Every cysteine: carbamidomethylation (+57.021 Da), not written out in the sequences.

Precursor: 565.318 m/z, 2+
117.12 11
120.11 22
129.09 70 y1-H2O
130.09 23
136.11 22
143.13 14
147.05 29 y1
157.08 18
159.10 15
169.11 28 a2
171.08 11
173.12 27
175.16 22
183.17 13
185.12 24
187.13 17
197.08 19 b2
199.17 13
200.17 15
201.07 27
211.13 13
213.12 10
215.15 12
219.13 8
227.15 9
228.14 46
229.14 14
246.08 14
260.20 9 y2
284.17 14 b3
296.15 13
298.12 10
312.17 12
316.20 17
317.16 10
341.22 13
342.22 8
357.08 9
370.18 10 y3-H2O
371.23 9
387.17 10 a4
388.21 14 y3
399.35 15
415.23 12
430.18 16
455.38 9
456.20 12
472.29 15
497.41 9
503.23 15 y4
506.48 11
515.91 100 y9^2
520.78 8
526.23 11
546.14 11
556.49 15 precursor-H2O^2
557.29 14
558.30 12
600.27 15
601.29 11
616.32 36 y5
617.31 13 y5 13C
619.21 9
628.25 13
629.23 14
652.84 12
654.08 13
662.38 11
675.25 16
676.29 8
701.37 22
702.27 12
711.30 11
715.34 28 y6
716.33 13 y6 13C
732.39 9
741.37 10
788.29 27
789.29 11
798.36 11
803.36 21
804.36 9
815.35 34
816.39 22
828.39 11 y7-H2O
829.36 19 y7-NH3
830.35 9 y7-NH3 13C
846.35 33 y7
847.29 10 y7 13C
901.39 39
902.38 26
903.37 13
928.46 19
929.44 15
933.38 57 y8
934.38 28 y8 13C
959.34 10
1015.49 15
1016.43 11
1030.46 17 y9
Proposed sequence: VPSMVLDQLK
Certainty: confident
PTMs: none; Chemical formula: C50H88N12O15S; Monoisotopic mass: 1128.6213 Da; Cleavages seen: 9 of 9; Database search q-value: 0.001; Protein's organism: Drosophila melanogaster; Neutral mass: 1128.621 Da

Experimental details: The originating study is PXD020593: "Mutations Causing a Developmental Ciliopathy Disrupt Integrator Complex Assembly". The study's record names Drosophila melanogaster and Homo sapiens. Proteins were proteolysed with trypsin. Mass spectrometer used: Orbitrap Fusion. Fragment m/z values are accurate only to about 0.5.